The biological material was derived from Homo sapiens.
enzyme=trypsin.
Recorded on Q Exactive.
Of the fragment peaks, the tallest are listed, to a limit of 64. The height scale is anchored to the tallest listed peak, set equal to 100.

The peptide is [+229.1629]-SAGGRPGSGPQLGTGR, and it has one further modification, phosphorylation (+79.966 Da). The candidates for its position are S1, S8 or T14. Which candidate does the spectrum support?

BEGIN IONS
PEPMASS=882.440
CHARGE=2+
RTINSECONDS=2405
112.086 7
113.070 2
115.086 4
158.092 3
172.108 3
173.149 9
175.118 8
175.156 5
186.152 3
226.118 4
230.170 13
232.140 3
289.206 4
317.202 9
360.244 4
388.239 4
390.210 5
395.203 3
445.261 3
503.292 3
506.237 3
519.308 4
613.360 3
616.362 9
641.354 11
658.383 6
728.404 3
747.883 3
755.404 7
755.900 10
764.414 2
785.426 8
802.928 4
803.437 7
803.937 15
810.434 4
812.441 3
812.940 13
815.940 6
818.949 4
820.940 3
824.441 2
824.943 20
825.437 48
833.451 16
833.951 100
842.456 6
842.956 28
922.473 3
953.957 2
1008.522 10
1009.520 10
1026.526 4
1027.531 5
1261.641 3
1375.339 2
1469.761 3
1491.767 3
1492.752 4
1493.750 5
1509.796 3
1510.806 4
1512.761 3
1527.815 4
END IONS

Modified at S8: [+229.1629]-SAGGRPGS[+79.9663]GPQLGTGR. What is seen for y4 at 390.210, y5 at 503.292 and y8 at 785.426 fits S8 and does not fit T14. b1 at 317.202, b2 at 388.239 and b5 at 658.383 will fit S8 but will not fit S1.

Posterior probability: 99%
Peak annotations: 175.118 is y1, 232.140 is y2, 390.210 is y4, 503.292 is y5, 728.404 is y7, 785.426 is y8, 317.202 is b1, 388.239 is b2, 445.261 is b3, 658.383 is b5, 158.092 is y1-NH3, 1008.522 is y11-H3PO4, 641.354 is b5-NH3, 289.206 is a1, 360.244 is a2, 833.451 is prec-H3PO4++, 112.086 is imm. R-NH3, 230.170 is intact tag, 1009.520 is y11-H3PO4 iso1